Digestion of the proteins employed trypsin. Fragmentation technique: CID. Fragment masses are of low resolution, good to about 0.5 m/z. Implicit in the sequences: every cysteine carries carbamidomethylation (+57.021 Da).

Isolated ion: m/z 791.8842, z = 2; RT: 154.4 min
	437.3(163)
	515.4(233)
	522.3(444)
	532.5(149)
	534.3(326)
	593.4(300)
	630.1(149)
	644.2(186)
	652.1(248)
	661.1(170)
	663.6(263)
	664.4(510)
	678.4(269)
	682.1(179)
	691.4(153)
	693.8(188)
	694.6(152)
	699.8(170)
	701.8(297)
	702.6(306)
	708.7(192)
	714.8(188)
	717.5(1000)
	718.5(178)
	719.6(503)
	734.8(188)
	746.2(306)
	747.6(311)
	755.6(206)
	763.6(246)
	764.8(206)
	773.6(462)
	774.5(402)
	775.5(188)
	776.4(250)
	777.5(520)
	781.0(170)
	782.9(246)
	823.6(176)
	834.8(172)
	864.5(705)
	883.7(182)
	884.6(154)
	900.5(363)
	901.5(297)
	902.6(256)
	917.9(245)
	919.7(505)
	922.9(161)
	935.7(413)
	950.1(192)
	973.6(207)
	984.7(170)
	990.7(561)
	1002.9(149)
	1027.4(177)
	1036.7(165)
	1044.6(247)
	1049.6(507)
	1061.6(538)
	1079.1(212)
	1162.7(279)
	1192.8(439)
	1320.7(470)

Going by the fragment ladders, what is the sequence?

For the precursor at m/z 791.8842 in charge state 2+, the neutral mass is 1581.754 Da.

In the y series, reading runs from the C-terminus and begins at water plus a proton (19.018):
y? 522.3: +503.3 = a gap, left open
y? 593.4: +71.1 = A
y? 664.4: +71.0 = A
y? 777.5: +113.1 = L/I
y? 864.5: +87.0 = S
y? 935.7: +71.2 = A
y? 1049.6: +113.9 = N
y? 1162.7: +113.1 = L/I
Final y -> MH+: 420.1 = a gap, left open

b series, read from the N-terminus, beginning at a proton (1.007):
b? 534.3: +533.3 = a gap, left open
b? 719.6: +185.3 = a gap that fits A + N, or G + K/Q (order open)
b? 919.7: +200.1 = a gap that fits A + E, or L/I + S, or T + V (order open)
b? 990.7: +71.0 = A
b? 1061.6: +70.9 = A
b? 1192.8: +131.2 = M
b? 1320.7: +127.9 = K/Q
Step from the final b ion to the whole peptide (MH+ - H2O): 244.1 = a gap that fits D + E, or F + P, or L/I + M, or M(+15.99) + P (order open)

These singly charged ions give only part of the sequence: <gap 420.1>LNASLAAM(K/Q)<gap 244.1>. Each L may be isoleucine.

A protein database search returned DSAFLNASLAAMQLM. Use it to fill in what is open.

DSAF accounts for the 420.1 gap (calc. 420.164).
LM accounts for the 244.1 gap (calc. 244.125).
The whole peptide comes to 1581.753 Da, against 1581.754 measured.

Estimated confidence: firm, 99%
Identified fragments: 522.3 y4, 593.4 y5, 664.4 y6, 777.5 y7, 864.5 y8, 935.7 y9, 1049.6 y10, 1162.7 y11, 534.3 b5, 719.6 b7, 919.7 b9, 990.7 b10, 1061.6 b11, 1192.8 b12, 1320.7 b13, 973.6 b10-NH3, 1044.6 b11-NH3, 782.9 p-H2O++